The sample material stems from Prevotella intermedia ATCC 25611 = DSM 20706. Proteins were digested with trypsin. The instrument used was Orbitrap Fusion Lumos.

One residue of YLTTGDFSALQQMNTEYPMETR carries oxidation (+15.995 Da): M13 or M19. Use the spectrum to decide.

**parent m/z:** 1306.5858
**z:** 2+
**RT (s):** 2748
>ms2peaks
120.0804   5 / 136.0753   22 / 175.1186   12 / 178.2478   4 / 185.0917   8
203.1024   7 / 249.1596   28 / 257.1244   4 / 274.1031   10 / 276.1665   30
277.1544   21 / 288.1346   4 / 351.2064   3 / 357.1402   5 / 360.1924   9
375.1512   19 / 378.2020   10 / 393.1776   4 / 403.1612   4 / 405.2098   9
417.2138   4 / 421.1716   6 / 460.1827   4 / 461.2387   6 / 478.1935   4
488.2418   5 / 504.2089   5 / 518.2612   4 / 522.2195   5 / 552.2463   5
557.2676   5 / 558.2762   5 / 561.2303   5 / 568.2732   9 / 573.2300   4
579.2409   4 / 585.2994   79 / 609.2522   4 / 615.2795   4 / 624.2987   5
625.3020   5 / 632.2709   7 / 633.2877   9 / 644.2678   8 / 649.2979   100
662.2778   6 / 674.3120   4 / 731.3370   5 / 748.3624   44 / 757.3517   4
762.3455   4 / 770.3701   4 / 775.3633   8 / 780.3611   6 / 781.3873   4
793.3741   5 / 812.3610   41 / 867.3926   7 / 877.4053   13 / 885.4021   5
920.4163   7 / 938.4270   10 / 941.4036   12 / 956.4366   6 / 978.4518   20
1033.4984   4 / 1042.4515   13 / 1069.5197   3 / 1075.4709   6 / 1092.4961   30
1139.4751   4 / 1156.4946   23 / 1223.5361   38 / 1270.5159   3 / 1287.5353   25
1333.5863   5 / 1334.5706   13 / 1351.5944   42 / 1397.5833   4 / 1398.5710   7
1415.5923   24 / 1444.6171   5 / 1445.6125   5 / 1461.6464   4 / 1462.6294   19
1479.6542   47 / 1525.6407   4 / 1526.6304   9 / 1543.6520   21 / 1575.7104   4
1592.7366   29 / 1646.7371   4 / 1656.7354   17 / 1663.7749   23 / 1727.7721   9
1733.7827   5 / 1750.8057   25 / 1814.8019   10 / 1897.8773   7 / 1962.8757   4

When tested against y5 at 649.2979, y6 at 812.3610 and y9 at 1156.4946, the placement at M19 holds and the placement at M13 does not. M19 carries the modification: YLTTGDFSALQQMNTEYPM[Oxidation]ETR.

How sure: secure, 99%
Peaks accounted for:
imm. F: 120.0804
imm. Y: 136.0753
y1: 175.1186
int(TT-H2O): 185.0917
int(TT): 203.1024
a2: 249.1596
int(QQ): 257.1244
int(TGD): 274.1031
y2: 276.1665
b2: 277.1544
b3-H2O: 360.1924
int(TTGD): 375.1512
b3: 378.2020
y3: 405.2098
int(TGDF): 421.1716
b4-H2O: 461.2387
b5-H2O: 518.2612
y4: 552.2463
y5-CH4SO: 585.2994
y5-NH3: 632.2709
b6-H2O: 633.2877
y5: 649.2979
y6-CH4SO: 748.3624
b7-H2O: 780.3611
y6: 812.3610
b8-H2O: 867.3926
y7-CH4SO: 877.4053
b8: 885.4021
b9-H2O: 938.4270
y7: 941.4036
b9: 956.4366
y8-CH4SO: 978.4518
y8: 1042.4515
b10: 1069.5197
y9-CH4SO: 1092.4961
y9-NH3: 1139.4751
y9: 1156.4946
y10-CH4SO: 1223.5361
y10-NH3: 1270.5159
y10: 1287.5353
y11-CH4SO: 1351.5944
y11-H2O: 1397.5833
y11-NH3: 1398.5710
y11: 1415.5923
y12-CH4SO: 1479.6542
y12-H2O: 1525.6407
y12-NH3: 1526.6304
y12: 1543.6520
y13-CH4SO: 1592.7366
y13: 1656.7354
y14-CH4SO: 1663.7749
y14: 1727.7721
y15-CH4SO: 1750.8057
y15: 1814.8019
y16-CH4SO: 1897.8773